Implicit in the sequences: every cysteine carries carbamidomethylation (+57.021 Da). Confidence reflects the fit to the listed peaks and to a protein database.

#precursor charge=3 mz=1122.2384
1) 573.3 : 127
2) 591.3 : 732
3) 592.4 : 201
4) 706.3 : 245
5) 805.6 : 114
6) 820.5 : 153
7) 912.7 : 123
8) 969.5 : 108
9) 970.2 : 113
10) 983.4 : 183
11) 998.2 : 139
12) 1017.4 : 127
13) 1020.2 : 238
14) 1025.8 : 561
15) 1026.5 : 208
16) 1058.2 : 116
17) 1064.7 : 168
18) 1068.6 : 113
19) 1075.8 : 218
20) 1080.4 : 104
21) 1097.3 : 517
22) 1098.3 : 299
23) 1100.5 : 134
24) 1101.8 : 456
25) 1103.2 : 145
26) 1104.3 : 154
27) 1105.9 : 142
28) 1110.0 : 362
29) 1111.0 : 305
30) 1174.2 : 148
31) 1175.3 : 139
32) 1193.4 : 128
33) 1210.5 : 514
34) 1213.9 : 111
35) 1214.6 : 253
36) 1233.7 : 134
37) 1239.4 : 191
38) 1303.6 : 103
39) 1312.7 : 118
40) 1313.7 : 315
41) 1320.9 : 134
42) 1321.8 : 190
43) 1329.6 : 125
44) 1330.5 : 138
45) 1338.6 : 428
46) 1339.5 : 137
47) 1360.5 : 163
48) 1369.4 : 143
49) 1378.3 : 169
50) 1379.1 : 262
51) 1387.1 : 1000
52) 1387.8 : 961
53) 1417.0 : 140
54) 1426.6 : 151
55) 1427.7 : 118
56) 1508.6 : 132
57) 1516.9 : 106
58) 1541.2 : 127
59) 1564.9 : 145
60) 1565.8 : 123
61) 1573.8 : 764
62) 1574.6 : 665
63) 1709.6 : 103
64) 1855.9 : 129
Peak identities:
591.3	y6
706.3	y7
983.4	y9
1097.3	y10
1210.5	y11
1338.6	y12
912.7	y17 2+
969.5	y18 2+
1075.8	y20 2+
1239.4	y23 2+
1303.6	y24 2+
1360.5	y25 2+
1417.0	y26 2+
1214.6	b11
1313.7	b12
1426.6	b13
1855.9	b17
1329.6	b24 2+
1387.1	b25 2+
1573.8	b29 2+
573.3	y6-H2O
1080.4	y10-NH3
805.6	b15-H2O 2+
1068.6	b20-H2O 2+
1378.3	b25-H2O 2+
1564.9	b29-H2O 2+
1025.8	y28 3+ or y19 2+
592.4	y6 isotope
1098.3	y10 isotope
1339.5	y12 isotope
1427.7	b13 isotope
Proposed peptide: SSDNQLNKEVVVINSVEGIKINYNN(+0.98)GSNDAK as its M+1 isotope
Probability correct: 0.80
Competing matches: SSDNQLNKEVVVIN(+0.98)SVEGIKINYNN(+0.98)GSNDAK (confidence 0.05)
From protein: Prophage P1 protein 2, mitogenic factor, cell surface lipoprotein (lp_0625, F9UL89); Position in protein: 258-288; Protein's organism: Lactiplantibacillus plantarum

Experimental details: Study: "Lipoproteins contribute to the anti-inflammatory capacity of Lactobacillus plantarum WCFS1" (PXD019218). The sample is from Lactiplantibacillus plantarum WCFS1. Sample details: strain: WCFS1; material: culture supernatant proteins; medium: chemically defined medium; extract: TCA precipitation, SDS-PAGE gel slices; genotype: lgt deletion mutant; fraction: gel slice 5. Protein cleavage by trypsin. Tandem mass spectra were obtained on LTQ Orbitrap by means of CID fragmentation. Fragment masses are of low resolution, good to about 0.5 m/z.